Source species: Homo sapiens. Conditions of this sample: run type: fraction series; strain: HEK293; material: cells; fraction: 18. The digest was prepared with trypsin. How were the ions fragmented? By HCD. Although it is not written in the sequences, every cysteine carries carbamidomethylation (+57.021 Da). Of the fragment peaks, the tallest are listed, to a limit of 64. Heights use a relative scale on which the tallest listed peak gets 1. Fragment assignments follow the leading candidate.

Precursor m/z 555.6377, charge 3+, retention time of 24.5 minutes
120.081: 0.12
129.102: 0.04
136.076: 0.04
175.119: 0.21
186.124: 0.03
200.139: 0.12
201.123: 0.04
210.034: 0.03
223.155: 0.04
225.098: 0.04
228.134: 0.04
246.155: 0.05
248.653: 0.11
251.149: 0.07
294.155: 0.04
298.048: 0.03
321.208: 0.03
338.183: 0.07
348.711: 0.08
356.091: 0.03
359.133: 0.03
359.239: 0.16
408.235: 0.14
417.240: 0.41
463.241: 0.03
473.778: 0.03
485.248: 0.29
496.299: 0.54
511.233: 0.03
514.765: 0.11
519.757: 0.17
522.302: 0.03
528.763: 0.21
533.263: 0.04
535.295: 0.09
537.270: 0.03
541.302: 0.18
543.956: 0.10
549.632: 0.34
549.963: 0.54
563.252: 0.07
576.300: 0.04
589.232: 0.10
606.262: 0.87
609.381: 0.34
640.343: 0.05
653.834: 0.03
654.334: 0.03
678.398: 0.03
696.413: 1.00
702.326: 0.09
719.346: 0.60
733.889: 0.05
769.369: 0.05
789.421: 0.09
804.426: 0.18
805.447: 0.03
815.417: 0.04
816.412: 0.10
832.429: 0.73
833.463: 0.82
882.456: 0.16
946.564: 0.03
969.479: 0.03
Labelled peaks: 175.119 is y1+ +R, 246.155 is y2+ +A, 359.239 is y3+ +L, 496.299 is y4+ +H, 248.653 is y4++, 609.381 is y5+ +I, 696.413 is y6+ +S, 348.711 is y6++, 417.240 is y7++ +H, 946.564 is y8+ +I, 473.778 is y8++, 606.262 is b4+, 719.346 is b5+ +I, 832.429 is b6+ +I, 969.479 is b7+ +H, 485.248 is b7++, 528.763 is b8++ +S, 653.834 is b10++ +IH, 678.398 is y6-H2O+, 408.235 is y7-H2O++, 589.232 is b4-NH3+, 702.326 is b5-NH3+, 519.757 is b8-H2O++, 576.300 is b9-H2O++, 463.241 is a3+, 549.632 is p-H2O+++, 549.963 is p-NH3+++, 201.123 is internal-SI, 223.155 is internal-IH-CO, 225.098 is internal-HS, 251.149 is internal-IH, 338.183 is internal-IHS, 136.076 is imm. Y, 654.334 is b10++ iso1
Peptide: (+43.01)-RYQDIIHSIHLAR
ID confidence: 99%
Modifications: carbamylation on the N-terminus; Intensity explained: 73%; Source protein: Tyrosine-protein kinase BAZ1B (BAZ1B, Q9UIG0); Position in protein: 1024-1036; Organism: Homo sapiens; Precursor neutral mass: 1663.891 Da